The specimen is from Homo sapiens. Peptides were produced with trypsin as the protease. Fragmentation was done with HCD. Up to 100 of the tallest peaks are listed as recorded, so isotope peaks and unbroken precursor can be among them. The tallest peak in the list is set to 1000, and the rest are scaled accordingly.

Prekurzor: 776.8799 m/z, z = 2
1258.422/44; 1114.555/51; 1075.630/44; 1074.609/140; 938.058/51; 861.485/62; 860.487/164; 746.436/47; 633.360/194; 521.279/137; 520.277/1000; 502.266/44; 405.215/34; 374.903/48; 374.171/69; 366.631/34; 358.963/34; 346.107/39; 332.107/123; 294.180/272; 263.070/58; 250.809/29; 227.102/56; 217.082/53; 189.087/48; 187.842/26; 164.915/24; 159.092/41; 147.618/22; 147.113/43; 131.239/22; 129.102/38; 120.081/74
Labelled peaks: y1 +K = 147.113 | y2 +F = 294.180 | y4 +PE = 520.277 | y5 +L = 633.360 | y6 +I = 746.436 | y7 +N = 860.487 | y9 +TL = 1074.609 | b2 +SE = 217.082 | b3 +D = 332.107 | y1-18 = 129.102 | y3-18 = 405.215 | y4-18 = 502.266 | a2 = 189.087 | internal PE = 227.102 | internal DM(ox) = 263.070 | internal PEF = 374.171 | F immonium = 120.081 | y4 iso1 = 521.279 | y7 iso1 = 861.485
Proposed peptides:
- SEDM(ox)TLNILPEFK | 0.99
Modified residues: oxidation on M4 | Molecular formula: C68H109N15O24S | Theoretical neutral mass: 1551.7491 Da | Backbone bonds with an ion: 9 of 12 | Protein's organism: Homo sapiens